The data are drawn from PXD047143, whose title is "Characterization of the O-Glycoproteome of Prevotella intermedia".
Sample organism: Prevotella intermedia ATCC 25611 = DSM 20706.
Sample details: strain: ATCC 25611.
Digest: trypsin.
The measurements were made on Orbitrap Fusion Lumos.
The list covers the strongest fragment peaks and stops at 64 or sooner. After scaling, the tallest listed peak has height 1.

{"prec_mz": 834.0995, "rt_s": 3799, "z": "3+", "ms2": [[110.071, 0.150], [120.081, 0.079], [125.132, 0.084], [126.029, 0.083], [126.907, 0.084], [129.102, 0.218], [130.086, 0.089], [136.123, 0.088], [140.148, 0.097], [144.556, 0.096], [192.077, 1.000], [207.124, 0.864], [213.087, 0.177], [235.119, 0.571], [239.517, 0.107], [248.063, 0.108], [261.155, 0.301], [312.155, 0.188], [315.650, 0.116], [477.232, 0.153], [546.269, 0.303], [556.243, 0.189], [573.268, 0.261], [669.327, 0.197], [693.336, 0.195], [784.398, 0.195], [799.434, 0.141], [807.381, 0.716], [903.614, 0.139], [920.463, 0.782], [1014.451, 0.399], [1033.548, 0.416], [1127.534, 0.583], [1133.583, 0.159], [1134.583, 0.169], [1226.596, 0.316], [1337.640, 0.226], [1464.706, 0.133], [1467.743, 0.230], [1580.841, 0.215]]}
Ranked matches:
- [Delta:H(2)C(2)]-AHPDVFNILLQVLDDGHLTDNK (confidence 0.85)
Modifications: an acetaldehyde adduct on the N-terminus; Monoisotopic mass: 2499.2758 Da; Bond coverage: 12 of 21; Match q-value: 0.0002; Protein's organism: Prevotella intermedia; Stretches of unproven order: A1-H2, P3-V5, L10-Q11, G16-L18, T19-D20, N21-K22
Fragment annotation: 110.071 = immonium H | 120.081 = immonium F | 129.102 = y1-H2O | 130.086 = y1-NH3 | 207.124 = a2 | 213.087 = int. PD | 235.119 = b2 | 261.155 = y2 | 312.155 = int. PDV | 477.232 = y4 | 546.269 = b5 | 573.268 = int. PDVFN | 669.327 = y12-NH3++ | 693.336 = b6 | 784.398 = y7 | 807.381 = b7 | 920.463 = b8 | 1014.451 = y9 | 1033.548 = b9 | 1127.534 = y10 | 1133.583 = y20++ | 1226.596 = y11 | 1337.640 = y12-NH3 | 1467.743 = y13 | 1580.841 = y14